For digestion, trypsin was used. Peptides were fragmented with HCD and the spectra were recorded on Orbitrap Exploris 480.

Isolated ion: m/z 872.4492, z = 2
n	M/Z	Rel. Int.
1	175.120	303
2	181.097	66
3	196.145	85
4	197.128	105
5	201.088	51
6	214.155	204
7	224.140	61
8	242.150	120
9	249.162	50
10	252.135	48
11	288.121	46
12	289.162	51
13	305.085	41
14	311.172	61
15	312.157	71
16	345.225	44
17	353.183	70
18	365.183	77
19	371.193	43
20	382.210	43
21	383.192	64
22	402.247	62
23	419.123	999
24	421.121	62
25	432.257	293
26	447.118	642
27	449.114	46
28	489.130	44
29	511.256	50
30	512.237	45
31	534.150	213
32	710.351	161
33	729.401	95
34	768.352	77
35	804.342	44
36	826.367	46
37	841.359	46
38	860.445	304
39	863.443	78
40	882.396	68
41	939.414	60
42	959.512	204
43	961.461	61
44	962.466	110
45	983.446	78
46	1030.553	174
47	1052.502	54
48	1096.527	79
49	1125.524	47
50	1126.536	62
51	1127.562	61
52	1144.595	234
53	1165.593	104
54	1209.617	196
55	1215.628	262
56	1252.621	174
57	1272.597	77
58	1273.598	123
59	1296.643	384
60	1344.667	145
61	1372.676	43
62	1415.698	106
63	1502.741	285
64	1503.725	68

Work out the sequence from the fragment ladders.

Precursor: m/z 872.4492; charge: 2+; neutral mass: 1742.884 Da.

y ions read from the C-terminal end; the starting point is water plus a proton (19.018):
y1 175.120: +156.102 = R
y2 289.162: +114.042 = N
y3 402.247: +113.085 = L/I
y ion 729.401: +327.154 = residues left unassigned
y ion 860.445: +131.044 = M
y ion 959.512: +99.067 = V
y ion 1030.553: +71.041 = A
y ion 1144.595: +114.042 = N
y ion 1215.628: +71.033 = A
y ion 1344.667: +129.039 = E
y ion 1415.698: +71.031 = A
y ion 1502.741: +87.043 = S
Going from the last y ion to the whole peptide (MH+): 241.15 = a gap consistent with L/I + Q

Putting the steps together: {241.15}SAEANAVM{327.154}LNR. This is not a full sequence. Each L may be isoleucine.

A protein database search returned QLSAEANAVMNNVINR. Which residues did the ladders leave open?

QL weighs 241.143, for the gap of 241.15.
NNV weighs 327.154, for the gap of 327.154.
The peptide's calculated mass is 1742.873 Da.

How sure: 99%
Annotation: {"175.12": "y(1)", "214.16": "a(2)", "224.14": "b(2)-H2O", "242.15": "b(2)", "288.12": "internal SAE", "289.16": "y(2)", "311.17": "b(3)-H2O", "312.16": "b(3)-NH3", "382.21": "b(4)-H2O", "383.19": "b(4)-NH3", "402.25": "y(3)", "511.26": "b(5)-H2O", "512.24": "b(5)-NH3", "729.40": "y(6)", "768.35": "b(8)-NH3", "860.45": "y(7)", "863.44": "parent-H2O++", "959.51": "y(8)", "1030.55": "y(9)", "1127.56": "y(10)-NH3", "1144.60": "y(10)", "1215.63": "y(11)", "1344.67": "y(12)", "1415.70": "y(13)", "1502.74": "y(14)"}